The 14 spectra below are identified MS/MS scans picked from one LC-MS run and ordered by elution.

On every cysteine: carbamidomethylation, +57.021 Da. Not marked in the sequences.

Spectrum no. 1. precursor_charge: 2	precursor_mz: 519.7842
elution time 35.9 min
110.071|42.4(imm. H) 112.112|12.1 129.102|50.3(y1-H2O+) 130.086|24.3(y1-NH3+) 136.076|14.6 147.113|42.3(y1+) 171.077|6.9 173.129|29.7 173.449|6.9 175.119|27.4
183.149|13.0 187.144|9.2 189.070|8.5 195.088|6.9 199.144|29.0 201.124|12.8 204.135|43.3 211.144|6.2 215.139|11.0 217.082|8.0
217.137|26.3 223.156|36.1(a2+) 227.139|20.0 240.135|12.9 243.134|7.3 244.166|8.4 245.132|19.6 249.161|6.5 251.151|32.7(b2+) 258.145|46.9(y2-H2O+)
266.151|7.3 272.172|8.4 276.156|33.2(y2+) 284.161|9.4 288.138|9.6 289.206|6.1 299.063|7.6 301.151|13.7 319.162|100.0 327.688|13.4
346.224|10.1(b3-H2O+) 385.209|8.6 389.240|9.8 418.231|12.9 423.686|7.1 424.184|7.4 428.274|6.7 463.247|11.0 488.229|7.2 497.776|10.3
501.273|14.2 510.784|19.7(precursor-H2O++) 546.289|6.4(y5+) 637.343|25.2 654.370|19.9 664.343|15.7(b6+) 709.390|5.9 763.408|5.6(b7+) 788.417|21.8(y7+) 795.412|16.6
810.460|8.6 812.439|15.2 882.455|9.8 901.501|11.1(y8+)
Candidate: HLLENGVEK, probability 99%
Protein's organism: Fusobacterium nucleatum

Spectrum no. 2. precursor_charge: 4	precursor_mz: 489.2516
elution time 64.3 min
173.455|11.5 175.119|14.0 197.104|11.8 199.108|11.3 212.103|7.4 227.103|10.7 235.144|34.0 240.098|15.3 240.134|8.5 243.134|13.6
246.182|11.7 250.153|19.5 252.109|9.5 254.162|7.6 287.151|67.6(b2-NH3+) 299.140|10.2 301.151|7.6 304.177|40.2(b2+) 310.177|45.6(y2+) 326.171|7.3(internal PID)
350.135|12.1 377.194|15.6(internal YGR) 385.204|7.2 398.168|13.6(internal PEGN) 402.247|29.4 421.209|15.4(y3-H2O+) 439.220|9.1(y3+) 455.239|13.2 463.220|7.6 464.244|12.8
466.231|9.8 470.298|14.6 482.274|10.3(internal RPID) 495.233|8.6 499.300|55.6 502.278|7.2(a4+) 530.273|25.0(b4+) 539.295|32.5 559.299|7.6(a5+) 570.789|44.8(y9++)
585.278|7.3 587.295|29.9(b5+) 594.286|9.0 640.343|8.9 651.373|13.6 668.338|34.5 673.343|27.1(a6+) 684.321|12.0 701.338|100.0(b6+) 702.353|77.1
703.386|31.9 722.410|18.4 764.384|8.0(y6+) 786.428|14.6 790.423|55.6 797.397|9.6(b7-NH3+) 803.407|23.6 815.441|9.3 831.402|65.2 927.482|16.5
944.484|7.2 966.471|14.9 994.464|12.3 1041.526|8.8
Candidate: FRPEGNIYGRPIDEYK, probability 99%
Protein's organism: Fusobacterium nucleatum
Probably co-isolated: VYYNHSGFPGGIR, 3+, precursor 489.58. Ions: 175.119 -> y1+; 402.247 -> y4+; 499.300 -> y5+; 703.386 -> y7+; 790.423 -> y8+; 927.482 -> y9+; 1041.526 -> y10+

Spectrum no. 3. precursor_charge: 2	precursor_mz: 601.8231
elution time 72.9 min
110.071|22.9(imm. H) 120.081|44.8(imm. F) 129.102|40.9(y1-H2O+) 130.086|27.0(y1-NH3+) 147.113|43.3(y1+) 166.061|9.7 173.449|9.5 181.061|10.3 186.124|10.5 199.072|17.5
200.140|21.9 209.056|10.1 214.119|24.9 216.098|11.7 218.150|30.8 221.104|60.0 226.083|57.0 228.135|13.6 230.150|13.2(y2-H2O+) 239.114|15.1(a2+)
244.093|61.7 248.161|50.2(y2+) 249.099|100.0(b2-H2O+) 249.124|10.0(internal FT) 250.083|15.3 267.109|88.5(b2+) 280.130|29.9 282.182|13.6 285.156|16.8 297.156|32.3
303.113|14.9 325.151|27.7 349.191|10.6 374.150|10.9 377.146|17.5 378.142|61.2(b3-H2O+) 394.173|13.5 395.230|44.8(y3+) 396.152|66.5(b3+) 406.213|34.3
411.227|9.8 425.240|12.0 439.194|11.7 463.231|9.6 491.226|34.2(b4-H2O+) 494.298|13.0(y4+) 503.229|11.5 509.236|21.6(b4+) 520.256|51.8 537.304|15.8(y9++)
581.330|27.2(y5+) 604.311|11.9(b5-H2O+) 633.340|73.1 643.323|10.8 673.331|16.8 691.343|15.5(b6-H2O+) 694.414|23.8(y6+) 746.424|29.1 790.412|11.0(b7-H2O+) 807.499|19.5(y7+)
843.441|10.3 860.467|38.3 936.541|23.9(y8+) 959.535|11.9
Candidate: EHEIISVFTK, probability 99%
Protein's organism: Fusobacterium nucleatum
Probably co-isolated: ENVNILNGMAK, 2+, precursor 601.82. Ions: 218.150 -> y2+; 244.093 -> b2+; 349.191 -> y3+; 406.213 -> y4+; 520.256 -> y5+; 633.340 -> y6+; 746.424 -> y7+; 860.467 -> y8+; 959.535 -> y9+

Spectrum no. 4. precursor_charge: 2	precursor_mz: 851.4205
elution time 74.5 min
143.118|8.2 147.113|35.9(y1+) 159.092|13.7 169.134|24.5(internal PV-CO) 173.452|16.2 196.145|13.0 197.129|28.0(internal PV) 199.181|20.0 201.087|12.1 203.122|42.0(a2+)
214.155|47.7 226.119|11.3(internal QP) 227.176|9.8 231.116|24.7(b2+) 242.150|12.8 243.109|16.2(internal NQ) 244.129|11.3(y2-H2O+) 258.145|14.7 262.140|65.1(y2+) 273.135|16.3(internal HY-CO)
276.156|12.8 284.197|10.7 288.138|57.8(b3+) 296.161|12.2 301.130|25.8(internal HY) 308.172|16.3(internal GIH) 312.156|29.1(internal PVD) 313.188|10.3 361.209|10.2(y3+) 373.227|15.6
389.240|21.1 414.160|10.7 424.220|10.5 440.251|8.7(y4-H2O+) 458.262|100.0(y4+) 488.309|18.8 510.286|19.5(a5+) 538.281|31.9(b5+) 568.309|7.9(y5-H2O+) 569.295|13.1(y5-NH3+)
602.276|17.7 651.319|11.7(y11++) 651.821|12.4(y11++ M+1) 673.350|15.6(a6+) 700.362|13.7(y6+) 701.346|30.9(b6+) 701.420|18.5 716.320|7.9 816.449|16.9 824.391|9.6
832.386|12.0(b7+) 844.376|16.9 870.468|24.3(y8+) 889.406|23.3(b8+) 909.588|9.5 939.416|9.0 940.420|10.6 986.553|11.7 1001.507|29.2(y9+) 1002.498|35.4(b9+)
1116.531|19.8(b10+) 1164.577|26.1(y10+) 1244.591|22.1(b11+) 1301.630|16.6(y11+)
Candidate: MVGIHYMGINQPVDK, probability 90%
Protein's organism: Fusobacterium nucleatum

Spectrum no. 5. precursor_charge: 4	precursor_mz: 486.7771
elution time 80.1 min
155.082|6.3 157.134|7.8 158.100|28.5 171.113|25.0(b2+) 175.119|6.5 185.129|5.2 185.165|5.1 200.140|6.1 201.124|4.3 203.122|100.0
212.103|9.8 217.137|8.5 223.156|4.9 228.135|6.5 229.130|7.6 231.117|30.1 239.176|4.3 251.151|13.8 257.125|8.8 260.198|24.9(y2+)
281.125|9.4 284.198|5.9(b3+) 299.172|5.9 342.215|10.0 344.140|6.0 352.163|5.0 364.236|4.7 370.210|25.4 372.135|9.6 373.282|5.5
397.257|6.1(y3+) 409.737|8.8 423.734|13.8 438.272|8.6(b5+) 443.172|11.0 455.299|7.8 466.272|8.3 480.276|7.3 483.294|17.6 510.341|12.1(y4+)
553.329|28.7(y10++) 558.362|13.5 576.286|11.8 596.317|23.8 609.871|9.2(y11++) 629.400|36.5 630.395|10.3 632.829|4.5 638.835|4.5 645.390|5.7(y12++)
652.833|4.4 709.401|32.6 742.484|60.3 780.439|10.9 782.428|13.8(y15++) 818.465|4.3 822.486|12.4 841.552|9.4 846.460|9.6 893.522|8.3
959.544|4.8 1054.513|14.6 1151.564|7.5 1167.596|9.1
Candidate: VALPGGCAIGARPVDLHLK, probability 99%
Protein's organism: Fusobacterium nucleatum
Probably co-isolated: MVIAANIIK, 2+, precursor 486.80. Ions: 231.117 -> b2+; 373.282 -> y3+; 558.362 -> y5+; 629.400 -> y6+; 742.484 -> y7+; 841.552 -> y8+

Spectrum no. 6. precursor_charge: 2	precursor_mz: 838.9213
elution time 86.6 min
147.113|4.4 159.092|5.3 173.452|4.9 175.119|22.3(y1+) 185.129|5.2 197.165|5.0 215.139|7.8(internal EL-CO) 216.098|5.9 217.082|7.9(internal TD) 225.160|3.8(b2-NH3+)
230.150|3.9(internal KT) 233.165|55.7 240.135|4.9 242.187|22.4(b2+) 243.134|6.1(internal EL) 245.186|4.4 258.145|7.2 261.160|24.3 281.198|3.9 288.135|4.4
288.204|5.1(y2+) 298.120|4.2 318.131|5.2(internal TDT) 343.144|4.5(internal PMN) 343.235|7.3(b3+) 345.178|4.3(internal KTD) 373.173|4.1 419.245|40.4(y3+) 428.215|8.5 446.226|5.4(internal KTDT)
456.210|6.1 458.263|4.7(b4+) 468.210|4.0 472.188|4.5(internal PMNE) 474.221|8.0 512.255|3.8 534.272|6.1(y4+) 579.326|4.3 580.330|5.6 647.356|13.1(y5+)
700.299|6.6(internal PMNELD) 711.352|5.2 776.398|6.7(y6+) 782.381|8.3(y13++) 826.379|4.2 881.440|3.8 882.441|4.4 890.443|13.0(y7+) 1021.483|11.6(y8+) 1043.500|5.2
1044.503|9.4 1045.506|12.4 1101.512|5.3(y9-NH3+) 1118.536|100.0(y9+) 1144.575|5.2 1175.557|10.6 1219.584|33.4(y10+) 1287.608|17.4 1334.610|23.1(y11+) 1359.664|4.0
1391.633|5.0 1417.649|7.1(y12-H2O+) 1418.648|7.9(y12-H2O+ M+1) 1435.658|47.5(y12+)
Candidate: IKTDTPMNELDMLR, probability 99%
Protein's organism: Fusobacterium nucleatum

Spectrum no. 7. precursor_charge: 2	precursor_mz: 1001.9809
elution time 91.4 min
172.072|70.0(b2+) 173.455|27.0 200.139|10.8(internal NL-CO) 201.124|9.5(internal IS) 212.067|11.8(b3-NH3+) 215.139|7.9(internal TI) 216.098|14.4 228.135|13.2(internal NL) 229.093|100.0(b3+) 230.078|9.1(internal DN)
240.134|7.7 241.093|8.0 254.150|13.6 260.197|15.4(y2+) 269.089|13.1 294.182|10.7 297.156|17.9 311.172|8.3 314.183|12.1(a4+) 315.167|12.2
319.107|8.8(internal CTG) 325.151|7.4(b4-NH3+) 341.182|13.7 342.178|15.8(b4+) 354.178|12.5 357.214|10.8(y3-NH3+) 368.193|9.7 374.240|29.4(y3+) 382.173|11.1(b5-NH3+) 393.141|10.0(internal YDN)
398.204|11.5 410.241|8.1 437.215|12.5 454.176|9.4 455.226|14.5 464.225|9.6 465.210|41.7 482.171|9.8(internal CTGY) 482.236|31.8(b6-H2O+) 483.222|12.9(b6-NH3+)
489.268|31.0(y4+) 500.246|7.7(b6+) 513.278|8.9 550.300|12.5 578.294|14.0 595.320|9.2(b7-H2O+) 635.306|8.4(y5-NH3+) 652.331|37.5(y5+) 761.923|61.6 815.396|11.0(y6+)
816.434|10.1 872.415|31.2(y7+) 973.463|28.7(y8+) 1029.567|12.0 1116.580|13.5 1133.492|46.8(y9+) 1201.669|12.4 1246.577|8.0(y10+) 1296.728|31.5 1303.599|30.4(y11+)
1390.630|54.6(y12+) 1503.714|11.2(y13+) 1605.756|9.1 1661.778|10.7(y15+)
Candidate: NGGLGTISGICTGYYDNLK, probability 99%
Protein's organism: Fusobacterium nucleatum

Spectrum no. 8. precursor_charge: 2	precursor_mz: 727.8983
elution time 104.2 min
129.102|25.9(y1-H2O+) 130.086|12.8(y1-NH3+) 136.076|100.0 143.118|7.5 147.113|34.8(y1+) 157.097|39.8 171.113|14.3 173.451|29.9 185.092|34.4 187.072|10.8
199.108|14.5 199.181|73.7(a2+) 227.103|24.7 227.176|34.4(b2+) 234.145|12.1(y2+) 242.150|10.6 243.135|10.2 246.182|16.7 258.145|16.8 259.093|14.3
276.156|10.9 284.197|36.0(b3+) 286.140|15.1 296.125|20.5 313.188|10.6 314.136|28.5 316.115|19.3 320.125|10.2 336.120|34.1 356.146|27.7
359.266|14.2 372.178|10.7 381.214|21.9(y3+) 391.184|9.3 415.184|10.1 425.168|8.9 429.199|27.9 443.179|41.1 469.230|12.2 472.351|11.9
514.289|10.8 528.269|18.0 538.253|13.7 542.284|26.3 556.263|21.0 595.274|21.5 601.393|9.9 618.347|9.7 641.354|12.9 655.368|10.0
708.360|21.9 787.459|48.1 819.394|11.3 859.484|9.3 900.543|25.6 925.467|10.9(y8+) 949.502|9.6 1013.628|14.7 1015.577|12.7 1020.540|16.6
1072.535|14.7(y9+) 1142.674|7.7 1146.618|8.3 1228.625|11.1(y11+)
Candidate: LIGVFSENTIFSK, probability 99%
Protein's organism: Fusobacterium nucleatum
Probably co-isolated: DGYVALQLGFDEK, 2+, precursor 727.86. Ions: 276.156 -> y2+; 336.120 -> b3+; 391.184 -> y3+; 538.253 -> y4+; 595.274 -> y5+; 708.360 -> y6+; 949.502 -> y8+; 1020.540 -> y9+

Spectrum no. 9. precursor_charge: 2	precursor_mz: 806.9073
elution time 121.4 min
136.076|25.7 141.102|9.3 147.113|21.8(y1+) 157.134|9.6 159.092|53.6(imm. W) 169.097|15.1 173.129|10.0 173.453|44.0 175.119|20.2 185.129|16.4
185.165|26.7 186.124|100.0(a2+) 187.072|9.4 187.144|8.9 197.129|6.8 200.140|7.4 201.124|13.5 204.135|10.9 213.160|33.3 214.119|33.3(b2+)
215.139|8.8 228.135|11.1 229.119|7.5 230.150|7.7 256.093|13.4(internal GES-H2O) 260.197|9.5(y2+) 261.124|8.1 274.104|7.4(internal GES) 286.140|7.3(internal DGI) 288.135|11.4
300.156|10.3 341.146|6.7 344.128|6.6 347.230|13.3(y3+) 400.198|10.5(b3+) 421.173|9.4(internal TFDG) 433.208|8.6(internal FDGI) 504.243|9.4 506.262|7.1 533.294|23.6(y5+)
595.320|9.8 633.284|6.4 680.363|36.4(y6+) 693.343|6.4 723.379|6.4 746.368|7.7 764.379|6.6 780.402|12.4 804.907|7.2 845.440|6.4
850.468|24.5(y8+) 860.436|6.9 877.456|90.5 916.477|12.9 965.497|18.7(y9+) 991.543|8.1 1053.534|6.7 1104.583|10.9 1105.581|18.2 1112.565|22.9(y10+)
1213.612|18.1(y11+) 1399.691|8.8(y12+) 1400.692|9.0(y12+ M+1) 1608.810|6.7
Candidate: NVWTFDGIFGESLK, probability 99%
Protein's organism: Fusobacterium nucleatum

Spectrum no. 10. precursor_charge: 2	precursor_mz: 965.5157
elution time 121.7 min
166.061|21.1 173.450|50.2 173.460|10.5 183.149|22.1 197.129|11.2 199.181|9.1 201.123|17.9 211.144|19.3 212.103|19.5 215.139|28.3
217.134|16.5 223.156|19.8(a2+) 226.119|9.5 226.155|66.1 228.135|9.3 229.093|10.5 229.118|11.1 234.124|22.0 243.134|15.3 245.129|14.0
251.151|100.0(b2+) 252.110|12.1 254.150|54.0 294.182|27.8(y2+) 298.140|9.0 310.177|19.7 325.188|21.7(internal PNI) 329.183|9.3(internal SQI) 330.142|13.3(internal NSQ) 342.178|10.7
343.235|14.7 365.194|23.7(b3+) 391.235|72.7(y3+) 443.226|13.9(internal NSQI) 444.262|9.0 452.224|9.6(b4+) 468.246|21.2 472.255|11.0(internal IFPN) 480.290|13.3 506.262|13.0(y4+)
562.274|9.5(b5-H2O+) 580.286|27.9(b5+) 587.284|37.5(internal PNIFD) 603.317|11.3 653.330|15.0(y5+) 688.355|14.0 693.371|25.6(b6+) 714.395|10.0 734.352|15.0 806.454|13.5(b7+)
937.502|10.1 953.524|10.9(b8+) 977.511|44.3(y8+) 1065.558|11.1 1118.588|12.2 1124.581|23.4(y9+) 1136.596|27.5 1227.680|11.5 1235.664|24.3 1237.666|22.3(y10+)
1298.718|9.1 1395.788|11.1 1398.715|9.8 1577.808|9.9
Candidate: LHNSQIIFPNIFDPFK, probability 99%
Protein's organism: Fusobacterium nucleatum

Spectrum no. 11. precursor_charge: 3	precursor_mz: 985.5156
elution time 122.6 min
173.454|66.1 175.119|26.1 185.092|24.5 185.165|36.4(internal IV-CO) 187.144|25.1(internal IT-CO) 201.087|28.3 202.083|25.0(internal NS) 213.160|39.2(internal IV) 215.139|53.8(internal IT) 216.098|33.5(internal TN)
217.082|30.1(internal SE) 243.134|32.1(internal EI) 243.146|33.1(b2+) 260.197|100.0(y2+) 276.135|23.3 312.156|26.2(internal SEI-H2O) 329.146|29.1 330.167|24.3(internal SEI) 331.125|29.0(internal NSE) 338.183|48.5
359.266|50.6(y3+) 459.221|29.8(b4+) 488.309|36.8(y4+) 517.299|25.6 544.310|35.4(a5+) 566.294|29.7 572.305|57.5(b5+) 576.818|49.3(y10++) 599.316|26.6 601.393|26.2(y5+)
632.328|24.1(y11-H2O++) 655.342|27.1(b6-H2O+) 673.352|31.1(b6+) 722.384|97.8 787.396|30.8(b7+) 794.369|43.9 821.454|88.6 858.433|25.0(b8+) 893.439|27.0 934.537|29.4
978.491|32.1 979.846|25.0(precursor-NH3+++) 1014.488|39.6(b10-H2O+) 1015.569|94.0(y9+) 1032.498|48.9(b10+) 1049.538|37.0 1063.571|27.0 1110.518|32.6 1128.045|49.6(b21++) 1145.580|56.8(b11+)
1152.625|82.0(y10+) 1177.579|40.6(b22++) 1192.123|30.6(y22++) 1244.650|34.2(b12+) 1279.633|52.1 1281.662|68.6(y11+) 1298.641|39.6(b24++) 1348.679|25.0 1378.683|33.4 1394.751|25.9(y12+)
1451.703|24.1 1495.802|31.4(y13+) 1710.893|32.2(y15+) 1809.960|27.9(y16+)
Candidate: KNSEITNASSIVNTTLEHGEEVLEVIK, probability 99%
Protein's organism: Fusobacterium nucleatum

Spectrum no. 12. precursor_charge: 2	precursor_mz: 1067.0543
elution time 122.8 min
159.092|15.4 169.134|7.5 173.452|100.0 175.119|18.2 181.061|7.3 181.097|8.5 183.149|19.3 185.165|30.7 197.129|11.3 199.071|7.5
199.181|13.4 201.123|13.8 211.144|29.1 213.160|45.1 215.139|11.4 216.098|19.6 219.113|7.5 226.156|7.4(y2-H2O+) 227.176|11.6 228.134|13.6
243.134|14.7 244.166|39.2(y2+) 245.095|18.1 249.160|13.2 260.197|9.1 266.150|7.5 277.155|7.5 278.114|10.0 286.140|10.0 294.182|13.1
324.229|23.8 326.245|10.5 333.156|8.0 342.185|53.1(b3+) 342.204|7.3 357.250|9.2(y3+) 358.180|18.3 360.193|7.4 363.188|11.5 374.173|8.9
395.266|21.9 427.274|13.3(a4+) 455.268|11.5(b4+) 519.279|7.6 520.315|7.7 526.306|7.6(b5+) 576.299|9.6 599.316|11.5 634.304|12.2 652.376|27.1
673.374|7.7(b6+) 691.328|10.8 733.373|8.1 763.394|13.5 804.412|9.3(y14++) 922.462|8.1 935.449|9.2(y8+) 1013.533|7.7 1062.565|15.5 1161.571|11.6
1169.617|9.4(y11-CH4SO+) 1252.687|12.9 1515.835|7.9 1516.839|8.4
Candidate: MPLIAFNINLATTNM(ox)DIPK, probability 90%
Protein's organism: Fusobacterium nucleatum

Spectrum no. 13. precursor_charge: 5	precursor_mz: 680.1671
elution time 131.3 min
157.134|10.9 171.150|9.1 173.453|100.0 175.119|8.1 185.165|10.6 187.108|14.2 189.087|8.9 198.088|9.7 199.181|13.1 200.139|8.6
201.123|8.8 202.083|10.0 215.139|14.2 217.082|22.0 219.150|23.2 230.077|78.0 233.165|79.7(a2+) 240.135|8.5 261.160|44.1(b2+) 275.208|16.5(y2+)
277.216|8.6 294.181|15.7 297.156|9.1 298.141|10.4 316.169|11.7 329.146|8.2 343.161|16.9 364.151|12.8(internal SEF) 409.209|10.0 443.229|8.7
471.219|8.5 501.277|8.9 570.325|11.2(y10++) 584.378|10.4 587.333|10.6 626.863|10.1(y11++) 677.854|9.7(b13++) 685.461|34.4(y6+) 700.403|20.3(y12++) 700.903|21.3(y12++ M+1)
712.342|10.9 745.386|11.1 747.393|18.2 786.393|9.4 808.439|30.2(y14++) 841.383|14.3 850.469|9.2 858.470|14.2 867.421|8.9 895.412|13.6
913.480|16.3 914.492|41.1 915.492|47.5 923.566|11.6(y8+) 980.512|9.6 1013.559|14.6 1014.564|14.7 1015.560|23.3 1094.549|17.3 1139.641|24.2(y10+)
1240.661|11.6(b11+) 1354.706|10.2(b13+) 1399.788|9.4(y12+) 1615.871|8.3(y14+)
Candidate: FIITAEEHSVIGGLGSAVSEFLSETHPTLVKK, probability 90%
Protein's organism: Fusobacterium nucleatum

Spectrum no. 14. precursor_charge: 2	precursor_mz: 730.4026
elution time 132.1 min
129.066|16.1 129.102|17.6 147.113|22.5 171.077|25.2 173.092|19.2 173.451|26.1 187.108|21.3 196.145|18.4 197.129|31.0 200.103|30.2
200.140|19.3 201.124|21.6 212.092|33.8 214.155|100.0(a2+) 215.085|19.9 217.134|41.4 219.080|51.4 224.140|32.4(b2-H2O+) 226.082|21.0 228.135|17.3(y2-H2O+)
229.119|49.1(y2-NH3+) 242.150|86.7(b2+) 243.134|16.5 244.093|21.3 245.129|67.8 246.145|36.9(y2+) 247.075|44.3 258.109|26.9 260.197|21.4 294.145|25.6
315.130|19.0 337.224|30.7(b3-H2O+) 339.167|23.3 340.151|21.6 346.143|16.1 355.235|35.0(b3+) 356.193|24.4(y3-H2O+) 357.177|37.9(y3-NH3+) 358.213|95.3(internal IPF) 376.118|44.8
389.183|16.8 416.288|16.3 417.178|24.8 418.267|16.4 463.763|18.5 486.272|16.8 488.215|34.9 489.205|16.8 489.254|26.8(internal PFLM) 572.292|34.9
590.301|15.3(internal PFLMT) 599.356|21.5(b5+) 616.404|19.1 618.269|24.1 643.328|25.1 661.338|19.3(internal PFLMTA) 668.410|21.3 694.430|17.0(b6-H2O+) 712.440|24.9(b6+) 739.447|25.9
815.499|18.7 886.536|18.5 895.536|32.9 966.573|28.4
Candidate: QIIPFLMTAAQNI, probability 90%
Protein's organism: Fusobacterium nucleatum
Probably co-isolated: DMELIELNEAFAAQSLGVIK, 3+, precursor 731.05. Ions: 147.113 -> y1+; 247.075 -> b2+; 260.197 -> y2+; 376.118 -> b3+; 416.288 -> y4+; 489.205 -> b4+; 616.404 -> y6+; 815.499 -> y8+; 886.536 -> y9+

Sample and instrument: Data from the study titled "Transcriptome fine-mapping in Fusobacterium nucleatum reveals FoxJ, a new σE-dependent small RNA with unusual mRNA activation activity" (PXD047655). The sample was obtained from Fusobacterium nucleatum subsp. nucleatum ATCC 23726. The sample: strain: ATCC 23726; material: cells; genome: NZ_CP028109.1. enzyme=trypsin. Acquisition: HCD on Orbitrap Fusion.